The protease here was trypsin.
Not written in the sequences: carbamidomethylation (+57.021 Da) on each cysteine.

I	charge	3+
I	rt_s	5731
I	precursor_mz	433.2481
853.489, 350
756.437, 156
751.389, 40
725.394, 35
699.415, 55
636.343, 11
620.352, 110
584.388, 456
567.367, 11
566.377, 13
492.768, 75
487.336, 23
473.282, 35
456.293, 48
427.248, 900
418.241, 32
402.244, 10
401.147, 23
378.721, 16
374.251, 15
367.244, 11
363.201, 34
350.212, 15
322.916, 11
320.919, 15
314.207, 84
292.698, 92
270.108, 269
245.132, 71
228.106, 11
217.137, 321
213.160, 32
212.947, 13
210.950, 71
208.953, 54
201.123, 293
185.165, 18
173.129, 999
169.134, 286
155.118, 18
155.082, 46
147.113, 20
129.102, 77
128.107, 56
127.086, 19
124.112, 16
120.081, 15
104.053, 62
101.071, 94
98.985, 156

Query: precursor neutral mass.
In daltons, 1296.722, from (m/z − 1.00728) × 3.

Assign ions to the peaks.
y1 +K	147.113
y3 +RA	374.251
y4 +L	487.336
y5 +P	584.388
y5^2	292.698
y6 +D	699.415
y6^2	350.212
y7 +G	756.437
y7^2	378.721
y8 +P	853.489
y8^2	427.248
y9^2 +M	492.768
b2 +TV	201.123
b3 +L	314.207
y1-18	129.102
y5-17	567.367
y8-18^2	418.241
a2	173.129
PG-28 internal	127.086
PG internal	155.082
VL-28 internal	185.165
VL internal	213.160
LM-28 internal	217.137
LM internal	245.132
PGD internal	270.108
PLR internal	367.244
MPGD internal	401.147
PGDPLR internal	636.343
M immonium	104.053

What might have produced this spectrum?
1. TVLMPGDPLRAK (prob. 99%)

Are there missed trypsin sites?
The number of missed sites is 1: after R10.